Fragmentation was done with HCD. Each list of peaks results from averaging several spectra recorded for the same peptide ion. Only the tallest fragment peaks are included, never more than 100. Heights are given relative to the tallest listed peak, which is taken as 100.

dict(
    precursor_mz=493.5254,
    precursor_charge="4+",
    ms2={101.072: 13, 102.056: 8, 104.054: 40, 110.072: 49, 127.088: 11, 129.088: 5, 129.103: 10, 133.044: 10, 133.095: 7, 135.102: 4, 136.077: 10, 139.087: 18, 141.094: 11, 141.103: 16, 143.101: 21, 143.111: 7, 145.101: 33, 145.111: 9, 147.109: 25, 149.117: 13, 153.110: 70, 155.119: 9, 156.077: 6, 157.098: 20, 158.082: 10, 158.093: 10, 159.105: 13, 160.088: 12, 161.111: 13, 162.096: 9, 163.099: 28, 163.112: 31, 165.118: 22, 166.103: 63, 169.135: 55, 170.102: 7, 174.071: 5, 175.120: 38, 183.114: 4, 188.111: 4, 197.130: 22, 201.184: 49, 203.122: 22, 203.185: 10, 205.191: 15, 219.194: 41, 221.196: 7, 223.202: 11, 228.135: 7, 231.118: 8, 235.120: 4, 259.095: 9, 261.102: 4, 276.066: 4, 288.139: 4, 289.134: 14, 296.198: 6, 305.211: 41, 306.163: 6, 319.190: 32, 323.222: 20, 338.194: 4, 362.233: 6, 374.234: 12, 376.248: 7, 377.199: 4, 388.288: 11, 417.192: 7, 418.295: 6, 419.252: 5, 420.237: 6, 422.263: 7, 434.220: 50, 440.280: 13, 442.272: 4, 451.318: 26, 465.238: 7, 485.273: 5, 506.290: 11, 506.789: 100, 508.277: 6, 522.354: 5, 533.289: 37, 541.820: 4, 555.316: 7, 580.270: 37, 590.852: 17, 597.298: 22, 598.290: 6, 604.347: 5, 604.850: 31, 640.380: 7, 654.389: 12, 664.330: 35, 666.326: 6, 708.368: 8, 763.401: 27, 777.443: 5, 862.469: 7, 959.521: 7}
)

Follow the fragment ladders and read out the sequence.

The uncharged mass of the precursor at m/z 493.5254 (4+) is 1970.072 Da.

Starting from water plus a proton (19.018), the y series reads from the C-terminus:
y1 175.120: +156.102 = R
y2 306.163: +131.043 = M
y3 377.199: +71.036 = A
y4 434.220: +57.021 = G
y5 533.289: +99.069 = V
y6 664.330: +131.041 = M
y7 763.401: +99.071 = V
y8 862.469: +99.068 = V
y9 959.521: +97.052 = P
The gap from the last y ion to the whole peptide (MH+) is 1011.56, which corresponds to a stretch of undetermined residues

We read the b series from the N-terminus, starting from a proton (1.007):
b ion 465.238: +464.231 = a mass that would fit C + G, after taking off the terminal +304.21
b ion 580.270: +115.032 = D

The complement of y 959.521 lies 432.30 from b 580.270: K(+304.21)

That gives [464.231 Da]DK(+304.21)PVVMVGAMR; these steps do not settle the rest.

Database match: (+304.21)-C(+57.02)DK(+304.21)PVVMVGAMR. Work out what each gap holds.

(+304.21)-C(+57.02) accounts for the 464.231 gap (calc. 464.236).
Its calculated mass is 1970.073 Da, and the precursor gives 1970.072.

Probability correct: 99%
Peaks accounted for: 104.054 [imm. M], 133.044 [imm. C(cam)], 158.093 [y1-NH3], 175.120 [y1], 228.135 [VGA internal], 288.139 [MVG internal], 289.134 [y2-NH3], 296.198 [PVV internal], 305.211 [cleaved tag], 306.163 [y2], 377.199 [y3], 417.192 [y4-NH3], 434.220 [y4], 465.238 [b1], 506.789 [b3²⁺], 533.289 [y5], 555.316 [b4²⁺], 580.270 [b2], 604.850 [b5²⁺], 654.389 [b6²⁺], 664.330 [y6], 763.401 [y7], 862.469 [y8], 959.521 [y9]